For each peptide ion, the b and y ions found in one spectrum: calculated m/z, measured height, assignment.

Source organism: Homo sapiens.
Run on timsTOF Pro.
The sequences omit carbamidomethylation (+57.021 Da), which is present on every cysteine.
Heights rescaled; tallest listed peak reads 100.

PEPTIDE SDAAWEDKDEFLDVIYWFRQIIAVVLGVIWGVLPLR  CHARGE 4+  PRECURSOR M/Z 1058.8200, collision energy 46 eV
299.208 (33) "y5²⁺"
385.256 (53) "y3"
452.196 (12) "b8²⁺"
498.340 (75) "y4"
526.834 (64) "y9²⁺"
597.408 (100) "y5"
647.765 (72) "b11²⁺"
654.430 (88) "y6"
761.820 (29) "b13²⁺"
811.354 (13) "b14²⁺"
840.509 (59) "y7"
867.896 (30) "b15²⁺"
953.593 (28) "y8"
1042.468 (52) "b17²⁺"
1052.661 (12) "y9"
1109.683 (42) "y10"
1116.002 (14) "b18²⁺"
1222.767 (48) "y11"
1258.082 (36) "b20²⁺"
1314.624 (12) "b21²⁺"
1371.166 (75) "b22²⁺"
1406.684 (73) "b23²⁺"
1456.219 (12) "b24²⁺"
1605.025 (55) "y15"

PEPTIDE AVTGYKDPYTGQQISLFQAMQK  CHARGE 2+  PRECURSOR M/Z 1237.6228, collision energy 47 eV
329.182 (36) "b4"
406.212 (45) "y3"
477.249 (34) "y4"
605.308 (100) "y5"
620.340 (19) "b6"
735.367 (86) "b7"
752.376 (56) "y6"
865.460 (73) "y7"
952.492 (19) "y8"
1096.531 (64) "b10"
1193.635 (62) "y10"
1281.611 (19) "b12"

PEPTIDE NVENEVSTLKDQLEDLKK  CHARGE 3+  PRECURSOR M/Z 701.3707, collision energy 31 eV
214.119 (25) "b2"
275.208 (8) "y2"
343.161 (7) "b3"
388.292 (41) "y3"
457.204 (40) "b4"
503.319 (25) "y4"
558.817 (60) "y9²⁺"
586.247 (29) "b5"
615.359 (28) "y10²⁺"
632.361 (58) "y5"
665.882 (63) "y11²⁺"
679.333 (40) "b12²⁺"
685.315 (18) "b6"
709.398 (29) "y12²⁺"
745.445 (7) "y6"
758.933 (35) "y13²⁺"
823.454 (25) "y14²⁺"
873.504 (26) "y7"
880.475 (53) "y15²⁺"
944.997 (100) "y16²⁺"
988.531 (8) "y8"
994.531 (15) "y17²⁺"
1116.626 (14) "y9"

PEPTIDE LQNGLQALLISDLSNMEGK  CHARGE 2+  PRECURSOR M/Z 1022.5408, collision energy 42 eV
204.134 (98) "y2"
413.214 (80) "b4"
464.217 (13) "y4"
526.298 (69) "b5"
578.260 (61) "y5"
654.357 (60) "b6"
665.292 (15) "y6"
725.394 (57) "b7"
778.376 (100) "y7"
838.478 (32) "b8"
951.562 (49) "b9"
980.435 (33) "y9"
1064.646 (13) "b10"
1093.519 (15) "y10"
1206.604 (25) "y11"
1390.725 (53) "y13"
1518.783 (13) "y14"

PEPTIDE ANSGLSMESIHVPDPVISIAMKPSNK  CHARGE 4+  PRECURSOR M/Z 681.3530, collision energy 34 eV
174.598 (7) "y3²⁺"
273.119 (30) "b3"
388.210 (16) "y7²⁺"
444.752 (30) "y8²⁺"
445.241 (100) "y4"
488.268 (8) "y9²⁺"
544.810 (36) "y10²⁺"
573.336 (16) "y5"
642.871 (60) "y12²⁺"
704.376 (7) "y6"
748.911 (21) "y14²⁺"
768.362 (35) "b15²⁺"
775.413 (45) "y7"
866.974 (28) "y16²⁺"
888.497 (25) "y8"
975.529 (18) "y9"
1031.554 (20) "y19²⁺"
1088.613 (43) "y10"
1231.625 (17) "b24²⁺"
1284.734 (8) "y12"

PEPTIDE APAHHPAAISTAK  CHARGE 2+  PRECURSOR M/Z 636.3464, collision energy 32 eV
218.150 (23) "y2"
240.134 (7) "b3"
319.198 (24) "y3"
377.193 (62) "b4"
406.230 (58) "y4"
514.252 (56) "b5"
519.314 (44) "y5"
590.351 (24) "y6"
661.388 (22) "y7"
682.342 (37) "b7"
753.379 (35) "b8"
758.441 (100) "y8"
866.463 (32) "b9"
895.500 (39) "y9"
953.495 (6) "b10"
1032.558 (28) "y10"
1054.543 (21) "b11"
1103.596 (39) "y11"
1125.580 (26) "b12"

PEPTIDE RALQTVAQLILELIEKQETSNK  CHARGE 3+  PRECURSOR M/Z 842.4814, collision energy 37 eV
261.156 (14) "y2"
434.754 (33) "b8²⁺"
449.235 (81) "y4"
469.288 (33) "b4"
491.296 (75) "b9²⁺"
538.783 (100) "y9²⁺"
547.838 (75) "b10²⁺"
578.278 (35) "y5"
604.380 (14) "b11²⁺"
659.846 (99) "y11²⁺"
668.901 (60) "b12²⁺"
669.404 (53) "b6"
706.337 (42) "y6"
725.443 (15) "b13²⁺"
740.441 (61) "b7"
834.432 (14) "y7"
846.506 (35) "b15²⁺"
868.500 (83) "b8"
963.474 (14) "y8"
974.583 (42) "b17²⁺"
981.584 (49) "b9"
1039.104 (32) "b18²⁺"
1076.558 (28) "y9"
1089.628 (32) "b19²⁺"
1094.668 (17) "b10"
1207.752 (39) "b11"